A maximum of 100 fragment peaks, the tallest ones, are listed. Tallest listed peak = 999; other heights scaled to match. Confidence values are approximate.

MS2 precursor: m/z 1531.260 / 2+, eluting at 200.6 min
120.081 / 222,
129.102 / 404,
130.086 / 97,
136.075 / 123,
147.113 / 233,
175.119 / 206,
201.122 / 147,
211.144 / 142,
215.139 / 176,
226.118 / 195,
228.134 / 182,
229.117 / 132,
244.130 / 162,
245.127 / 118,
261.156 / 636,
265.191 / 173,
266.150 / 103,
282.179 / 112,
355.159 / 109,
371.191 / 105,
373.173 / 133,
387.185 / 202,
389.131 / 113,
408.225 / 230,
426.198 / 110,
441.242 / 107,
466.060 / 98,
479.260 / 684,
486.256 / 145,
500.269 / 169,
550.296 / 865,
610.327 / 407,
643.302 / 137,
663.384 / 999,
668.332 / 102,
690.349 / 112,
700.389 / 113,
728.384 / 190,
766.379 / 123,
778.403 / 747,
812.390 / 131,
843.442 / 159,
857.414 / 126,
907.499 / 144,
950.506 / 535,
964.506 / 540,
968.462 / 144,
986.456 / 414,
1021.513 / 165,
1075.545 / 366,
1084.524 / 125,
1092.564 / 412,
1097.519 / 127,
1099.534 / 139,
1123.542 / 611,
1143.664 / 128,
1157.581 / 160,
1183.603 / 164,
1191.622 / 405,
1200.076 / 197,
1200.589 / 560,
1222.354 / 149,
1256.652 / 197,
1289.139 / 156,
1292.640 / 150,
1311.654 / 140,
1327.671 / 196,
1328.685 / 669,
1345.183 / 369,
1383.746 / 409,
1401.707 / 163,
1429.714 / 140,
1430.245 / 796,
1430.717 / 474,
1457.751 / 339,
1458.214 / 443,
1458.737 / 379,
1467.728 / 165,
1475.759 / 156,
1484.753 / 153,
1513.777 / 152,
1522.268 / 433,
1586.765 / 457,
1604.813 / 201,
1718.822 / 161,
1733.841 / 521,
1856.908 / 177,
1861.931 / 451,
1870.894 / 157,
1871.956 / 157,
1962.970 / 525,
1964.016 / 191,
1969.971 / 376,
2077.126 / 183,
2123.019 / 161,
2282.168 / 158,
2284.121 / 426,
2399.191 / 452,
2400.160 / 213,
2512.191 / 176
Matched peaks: 147.113 [y1], 261.156 [y2], 408.225 [y3], 479.260 [y4], 550.296 [y5], 663.384 [y6], 778.403 [y7], 964.506 [y9], 1092.564 [y10], 1191.622 [y11], 1457.751 [y13], 1586.765 [y14], 1861.931 [y16], 1962.970 [y17], 1345.183 [y23 2+], 373.173 [b4], 486.256 [b5], 728.384 [b7], 857.414 [b8], 986.456 [b9], 1099.534 [b10], 1200.589 [b11], 1328.685 [b12], 1475.759 [b13], 1604.813 [b14], 1733.841 [b15], 1870.894 [b16], 1969.971 [b17], 2284.121 [b20], 2399.191 [b21], 1200.076 [b21 2+], 1327.671 [b24 2+], 1458.214 [b26 2+], 130.086 [y1-NH3], 244.130 [y2-NH3], 1075.545 [y10-NH3], 355.159 [b4-H2O], 968.462 [b9-H2O], 1311.654 [b12-NH3], 1458.737 [b13-NH3], 1084.524 [b19-NH3 2+], 129.102 [a2], 700.389 [a7], 1522.268 [p-H2O 2+], 201.122 [DL-CO internal], 215.139 [IT internal], 228.134 [VQ internal], 229.117 [DL internal], 371.191 [DIAA internal], 387.185 [GTDL internal], 120.081 [immonium F]
Leading candidate: VGTDLLEEEITKFEEHVQSVDIAAFNK, very high, 99%
Modified residues: none | Monoisotopic mass: 3060.5292 Da | Matched intensity: 64% | Protein: Elongation factor 1-delta (EEF1D, P29692) | Protein positions: 254-280 | Species: Homo sapiens | Neutral mass: 3060.505 Da

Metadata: organism=Homo sapiens. Recorded for this sample: run type: fraction series; strain: HEK293; material: cells; dose: 250 µg peptide; fraction: 02. The digestion used trypsin. MS2 fragmentation method: HCD.